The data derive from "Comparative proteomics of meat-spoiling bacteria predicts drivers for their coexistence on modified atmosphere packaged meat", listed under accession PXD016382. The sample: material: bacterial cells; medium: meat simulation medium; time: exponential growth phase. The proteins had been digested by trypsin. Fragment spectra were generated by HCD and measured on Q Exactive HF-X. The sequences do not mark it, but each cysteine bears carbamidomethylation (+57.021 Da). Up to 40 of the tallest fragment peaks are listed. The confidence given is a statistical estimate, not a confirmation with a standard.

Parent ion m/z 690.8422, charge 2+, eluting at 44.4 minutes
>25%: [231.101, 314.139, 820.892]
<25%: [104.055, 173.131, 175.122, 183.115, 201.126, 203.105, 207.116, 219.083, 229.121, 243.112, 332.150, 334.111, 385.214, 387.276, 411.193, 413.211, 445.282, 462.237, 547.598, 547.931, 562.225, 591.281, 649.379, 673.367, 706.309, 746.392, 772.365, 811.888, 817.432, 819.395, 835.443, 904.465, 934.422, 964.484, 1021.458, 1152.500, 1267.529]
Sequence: SFNQSAWDGLQK (high, 90%)
Modifications: none
Molecular formula: C61H89N17O20
Bonds covered: 4 of 11
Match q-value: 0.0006
Source protein: BMP family ABC transporter substrate-binding protein (nupN, A0A1D2KQK5)
Location: 54-65
Organism: Brochothrix thermosphacta
Observed mass: 1379.670 Da
Residues whose order the peaks leave open: S1-Q4, W7-D8, G9-K12
Assignments: a2 (207.116), y4 (445.282), y6 (746.392), y7 (817.432), y8 (904.465)